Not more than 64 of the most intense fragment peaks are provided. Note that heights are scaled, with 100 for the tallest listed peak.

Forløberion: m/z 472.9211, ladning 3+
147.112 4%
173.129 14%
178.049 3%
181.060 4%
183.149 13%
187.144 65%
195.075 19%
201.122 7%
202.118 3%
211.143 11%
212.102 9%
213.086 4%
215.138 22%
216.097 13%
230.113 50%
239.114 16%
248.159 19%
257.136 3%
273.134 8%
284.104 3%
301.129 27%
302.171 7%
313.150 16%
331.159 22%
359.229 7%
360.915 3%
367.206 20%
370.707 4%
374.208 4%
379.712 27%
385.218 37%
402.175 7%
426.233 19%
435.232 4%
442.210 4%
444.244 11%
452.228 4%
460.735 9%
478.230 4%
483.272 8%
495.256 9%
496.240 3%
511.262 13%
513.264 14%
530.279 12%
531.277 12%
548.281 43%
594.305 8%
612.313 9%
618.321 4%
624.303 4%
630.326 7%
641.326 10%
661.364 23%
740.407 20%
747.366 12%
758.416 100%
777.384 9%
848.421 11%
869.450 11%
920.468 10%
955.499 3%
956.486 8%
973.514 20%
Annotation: 147.112 [y(1)], 173.129 [int LS-CO], 183.149 [int PL-CO], 187.144 [int TL-CO], 201.122 [int LS], 202.118 [a(2)], 211.143 [int PL], 212.102 [b(2)-H2O], 213.086 [b(2)-NH3], 215.138 [int TL], 216.097 [int SQ], 230.113 [b(2)], 239.114 [int HT], 248.159 [y(2)], 273.134 [int YH-CO], 301.129 [int YH], 302.171 [int TLS], 313.150 [b(3)-H2O], 331.159 [b(3)], 367.206 [y(3)-H2O], 370.707 [y(6)-H2O++], 374.208 [int PLY], 379.712 [y(6)++], 385.218 [y(3)], 402.175 [int YHT], 426.233 [b(4)-H2O], 435.232 [y(7)-NH3++], 444.244 [b(4)], 511.262 [int PLYH], 513.264 [b(5)-H2O], 531.277 [b(5)], 548.281 [y(4)], 612.313 [int PLYHT], 641.326 [b(6)-H2O], 661.364 [y(5)], 740.407 [y(6)-H2O], 758.416 [y(6)], 869.450 [y(7)-NH3], 955.499 [y(8)-H2O], 956.486 [y(8)-NH3], 973.514 [y(8)]
Putative IDs:
* TQTLSQPLYHTK (prob. 99%)
Modifications: none
Molecular formula: C63H101N17O20
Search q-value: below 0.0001
Protein: Dipeptidyl anminopeptidase (Bd2519, Q6MK90)
Position in protein: 358-369
Species: Bdellovibrio bacteriovorus

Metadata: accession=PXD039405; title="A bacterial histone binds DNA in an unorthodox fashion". Recorded for this sample: organism: Bdellovibrio bacteriovorus; material: cells; extract: whole cell extract; method: Q Exactive, HCD, 120 min gradient. Digestion: trypsin. Fragmentation mode: HCD.